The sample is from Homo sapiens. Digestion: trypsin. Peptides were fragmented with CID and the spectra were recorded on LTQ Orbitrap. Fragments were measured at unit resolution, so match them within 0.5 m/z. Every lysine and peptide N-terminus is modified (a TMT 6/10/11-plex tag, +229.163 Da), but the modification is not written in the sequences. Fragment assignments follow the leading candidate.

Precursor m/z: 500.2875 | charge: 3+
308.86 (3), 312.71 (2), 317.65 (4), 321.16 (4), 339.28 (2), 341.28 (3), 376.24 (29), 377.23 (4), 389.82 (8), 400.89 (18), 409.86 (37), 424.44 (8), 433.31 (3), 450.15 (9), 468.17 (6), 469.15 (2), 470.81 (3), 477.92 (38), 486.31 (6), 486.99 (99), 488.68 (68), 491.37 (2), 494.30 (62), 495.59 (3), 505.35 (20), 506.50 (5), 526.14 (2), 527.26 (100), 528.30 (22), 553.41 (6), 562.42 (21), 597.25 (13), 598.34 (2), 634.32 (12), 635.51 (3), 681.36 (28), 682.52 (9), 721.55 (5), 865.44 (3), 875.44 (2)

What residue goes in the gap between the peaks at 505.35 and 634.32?
The gap equals 128.97 and corresponds to glutamate (E), which has a residue mass of 129.04.

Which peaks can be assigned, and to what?
y3^2 317.65, b5^2 341.28, y1 376.24, y1 M+1 377.23, b6^2 389.82, y5-18^2 400.89, y5^2 409.86, b7-18^2 424.44, b7^2 433.31, y7-18^2 477.92, y7^2 486.99, b8-18^2 488.68, precursor-18^3 494.30, y2 505.35, y2 M+1 506.50, b3 527.26, b3 M+1 528.30, b9^2 562.42, y3 634.32, y3 M+1 635.51, b5 681.36, b5 M+1 682.52, b7 865.44, y6 875.44

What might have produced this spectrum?
SPLPGPSEEK, 0.99

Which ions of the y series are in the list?
y1, y2, y3, y5, y6 and y7.

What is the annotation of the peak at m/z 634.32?
m/z 634.32, ion y3, the last 3 residues (EEK), charge 1+.

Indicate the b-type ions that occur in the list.
b3, b5, b6, b7 and b9.